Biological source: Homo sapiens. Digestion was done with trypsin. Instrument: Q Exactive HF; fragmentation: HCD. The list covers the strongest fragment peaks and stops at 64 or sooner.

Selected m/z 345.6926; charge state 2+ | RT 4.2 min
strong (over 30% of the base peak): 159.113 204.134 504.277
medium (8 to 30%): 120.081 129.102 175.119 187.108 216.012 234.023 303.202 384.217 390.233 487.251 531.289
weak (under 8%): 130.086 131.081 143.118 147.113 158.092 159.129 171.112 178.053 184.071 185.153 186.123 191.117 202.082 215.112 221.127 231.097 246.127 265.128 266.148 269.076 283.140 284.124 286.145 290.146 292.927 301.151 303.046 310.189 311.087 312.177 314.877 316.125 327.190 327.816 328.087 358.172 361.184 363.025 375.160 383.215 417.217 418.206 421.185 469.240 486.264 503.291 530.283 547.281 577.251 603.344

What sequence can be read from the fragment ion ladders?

The precursor ion at m/z 345.6926 carries charge 2+, so its neutral mass is 689.371 Da.

y ladder, starting at 19.018 for water plus a proton, read from the C-terminus:
y1 147.113: +128.095 = K
y2 204.134: +57.021 = G
y3 303.202: +99.068 = V
y4 390.233: +87.031 = S
y5 504.277: +114.044 = N
y6 603.344: +99.067 = V
Intact peptide (MH+) less the final y ion: 87.03 = S

Here is the b series, read from the N-terminus and starting from a proton (1.007):
b2 187.108: +186.101 = possibly S + V
b3 301.151: +114.043 = N
b5 487.251: +186.100 = possibly S + V
Final b -> MH+ less water: 185.12 = possibly G + K

SVNSVGK is the matched peptide, and its calculated mass is 689.371 Da.

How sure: 99%
Annotated peaks:
y1-H2O+	129.102
y1-NH3+	130.086
y1+	147.113
a2+	159.113
NS-H2O internal	184.071
y2-H2O+	186.123
b2+	187.108
NS internal	202.082
y2+	204.134
b3-H2O+	283.140
b3-NH3+	284.124
b3+	301.151
y3+	303.202
NSVG internal	358.172
y4+	390.233
b5-H2O+	469.240
y5-H2O+	486.264
b5+	487.251
y5+	504.277
y6+	603.344